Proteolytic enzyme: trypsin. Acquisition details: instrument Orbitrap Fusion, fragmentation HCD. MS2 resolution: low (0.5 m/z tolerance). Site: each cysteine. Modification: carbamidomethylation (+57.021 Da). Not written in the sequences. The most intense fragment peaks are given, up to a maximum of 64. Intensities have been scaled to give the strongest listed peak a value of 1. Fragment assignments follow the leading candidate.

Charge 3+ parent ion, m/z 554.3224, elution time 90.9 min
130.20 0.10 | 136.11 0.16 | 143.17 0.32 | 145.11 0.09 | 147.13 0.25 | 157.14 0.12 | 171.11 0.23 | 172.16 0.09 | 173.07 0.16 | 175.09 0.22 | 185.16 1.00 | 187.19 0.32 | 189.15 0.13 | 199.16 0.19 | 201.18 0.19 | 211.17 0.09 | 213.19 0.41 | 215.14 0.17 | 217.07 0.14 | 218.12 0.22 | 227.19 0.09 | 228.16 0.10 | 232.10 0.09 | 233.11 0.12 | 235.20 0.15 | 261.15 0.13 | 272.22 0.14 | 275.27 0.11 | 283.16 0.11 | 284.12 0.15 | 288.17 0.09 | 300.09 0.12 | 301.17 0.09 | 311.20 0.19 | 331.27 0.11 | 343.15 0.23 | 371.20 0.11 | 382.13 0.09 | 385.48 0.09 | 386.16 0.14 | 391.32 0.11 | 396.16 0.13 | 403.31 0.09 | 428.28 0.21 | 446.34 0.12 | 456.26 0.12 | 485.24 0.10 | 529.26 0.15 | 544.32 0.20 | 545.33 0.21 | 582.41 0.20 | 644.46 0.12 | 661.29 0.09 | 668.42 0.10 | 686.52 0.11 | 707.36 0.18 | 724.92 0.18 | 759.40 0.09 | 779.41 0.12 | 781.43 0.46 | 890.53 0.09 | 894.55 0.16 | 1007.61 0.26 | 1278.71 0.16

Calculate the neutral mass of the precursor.
The calculation (m/z − 1.00728) × 3 returns 1659.945 Da.

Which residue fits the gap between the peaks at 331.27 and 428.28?
Difference 97.01, in line with proline (P) (residue mass 97.05).

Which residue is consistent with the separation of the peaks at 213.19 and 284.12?
For a gap of 70.93, the match is alanine (A), with residue mass 71.04.

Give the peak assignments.
147.13 = y1, 218.12 = y2, 331.27 = y3, 428.28 = y4, 529.26 = y5, 644.46 = y6, 781.43 = y7, 391.32 = y7++, 894.55 = y8, 1007.61 = y9, 582.41 = y11++, 1278.71 = y12, 724.92 = y14++, 213.19 = b2, 284.12 = b3, 201.18 = y2-NH3, 185.16 = a2

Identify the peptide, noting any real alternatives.
VLAVDGVLLHDTPLAK 99%